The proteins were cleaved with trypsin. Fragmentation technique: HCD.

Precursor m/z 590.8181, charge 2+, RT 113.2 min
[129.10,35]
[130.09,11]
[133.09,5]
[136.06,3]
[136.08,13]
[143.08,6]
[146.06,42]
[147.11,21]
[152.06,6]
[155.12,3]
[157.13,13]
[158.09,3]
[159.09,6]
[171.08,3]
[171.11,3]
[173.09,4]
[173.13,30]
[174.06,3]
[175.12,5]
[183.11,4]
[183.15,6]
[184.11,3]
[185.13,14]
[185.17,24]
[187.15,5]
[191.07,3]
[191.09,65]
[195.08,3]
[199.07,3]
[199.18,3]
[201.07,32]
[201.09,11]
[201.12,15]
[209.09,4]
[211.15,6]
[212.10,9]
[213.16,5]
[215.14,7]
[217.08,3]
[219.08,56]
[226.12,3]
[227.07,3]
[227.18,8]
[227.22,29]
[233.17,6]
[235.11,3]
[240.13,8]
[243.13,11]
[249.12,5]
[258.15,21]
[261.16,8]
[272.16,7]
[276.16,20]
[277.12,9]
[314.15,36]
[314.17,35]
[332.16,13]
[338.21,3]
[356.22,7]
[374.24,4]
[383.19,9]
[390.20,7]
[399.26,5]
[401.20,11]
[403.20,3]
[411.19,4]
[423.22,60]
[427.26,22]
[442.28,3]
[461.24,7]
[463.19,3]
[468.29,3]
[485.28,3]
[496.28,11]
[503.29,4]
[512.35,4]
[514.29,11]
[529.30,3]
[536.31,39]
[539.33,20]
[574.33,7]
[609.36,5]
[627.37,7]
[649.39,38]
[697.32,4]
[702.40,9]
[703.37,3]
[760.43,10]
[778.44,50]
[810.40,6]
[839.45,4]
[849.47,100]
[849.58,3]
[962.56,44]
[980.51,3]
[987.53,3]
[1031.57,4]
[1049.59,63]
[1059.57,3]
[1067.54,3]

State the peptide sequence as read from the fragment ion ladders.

With m/z 590.8181 and charge 2+, the precursor has a neutral mass of 1179.622 Da.

We read the y series from the C-terminus, starting from water plus a proton (19.018):
y1 147.11: +128.09 = K
y2 276.16: +129.05 = E
y3 423.22: +147.06 = F
y4 536.31: +113.09 = L/I
y5 649.39: +113.08 = L/I
y6 778.44: +129.05 = E
y7 849.47: +71.03 = A
y8 962.56: +113.09 = L/I
y9 1049.59: +87.03 = S
The last y ion falls 131.04 short of MH+, which corresponds to M

We read the b series from the N-terminus, starting from a proton (1.007):
b2 219.08: +218.07 = perhaps A + M(+15.99), or M + S (order unknown)
b3 332.16: +113.08 = L/I
b4 403.20: +71.04 = A

Sequence matched: MSLAELLFEK (theoretical mass 1179.621 Da). Note that the steps do not separate L from I.

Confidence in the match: 0.99
Fragment ions:
y1-H2O: 129.10
y1-NH3: 130.09
y1: 147.11
int. LA-CO: 157.13
int. AE-CO: 173.09
int. SL-CO: 173.13
int. SL-H2O: 183.11
int. LA: 185.13
a2: 191.09
int. LL-CO: 199.18
b2-H2O: 201.07
int. AE: 201.09
int. SL: 201.12
int. EL-CO: 215.14
b2: 219.08
int. LL: 227.18
int. LF-CO: 233.17
int. EL: 243.13
int. FE-CO: 249.12
y2-H2O: 258.15
int. LF: 261.16
int. SLA: 272.16
y2: 276.16
int. FE: 277.12
b3-H2O: 314.15
int. LAE: 314.17
b3: 332.16
int. ELL-H2O: 338.21
int. ELL: 356.22
int. LLF: 374.24
int. LFE: 390.20
int. SLAE: 401.20
b4: 403.20
y3: 423.22
int. LAEL: 427.26
int. ELLF: 503.29
y4: 536.31
y5: 649.39
y6-H2O: 760.43
y6: 778.44
y7: 849.47
y8: 962.56
y9-H2O: 1031.57
y9: 1049.59